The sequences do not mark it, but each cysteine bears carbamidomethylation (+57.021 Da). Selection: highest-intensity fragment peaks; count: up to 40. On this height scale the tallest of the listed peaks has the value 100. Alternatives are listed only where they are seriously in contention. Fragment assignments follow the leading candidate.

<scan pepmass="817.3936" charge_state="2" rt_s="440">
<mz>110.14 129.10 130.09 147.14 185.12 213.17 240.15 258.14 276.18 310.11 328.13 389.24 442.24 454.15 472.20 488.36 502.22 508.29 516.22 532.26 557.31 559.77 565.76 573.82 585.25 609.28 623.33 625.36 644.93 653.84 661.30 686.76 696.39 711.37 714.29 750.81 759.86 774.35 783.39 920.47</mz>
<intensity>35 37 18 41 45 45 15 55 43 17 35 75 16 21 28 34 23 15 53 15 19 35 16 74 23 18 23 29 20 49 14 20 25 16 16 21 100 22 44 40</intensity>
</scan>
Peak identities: {"147.14": "y1", "559.77": "y10++", "258.14": "b2", "516.22": "b4", "774.35": "b6", "129.10": "y1-H2O", "442.24": "y4-H2O", "585.25": "y6-NH3", "240.15": "b2-H2O"}
Interpretation: KEEEEEEEAATVIK, 90%
Chemical formula: C68H112N16O30
Calculated mass: 1632.7730 Da
Precursor error: -0.2 ppm
Share of listed intensity explained: 23%
Cleavages seen: 4 of 13
Order not fixed by the main ion series: K1-E2, E7-I13

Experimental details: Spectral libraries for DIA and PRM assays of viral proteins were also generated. Cell lysates digested, fractionated, analysed by LC-MS/MS on an Orbitrap Fusion Lumos. The digesting enzyme was trypsin. Instrument = Orbitrap Fusion Lumos. MS2 resolution: low (0.5 m/z tolerance).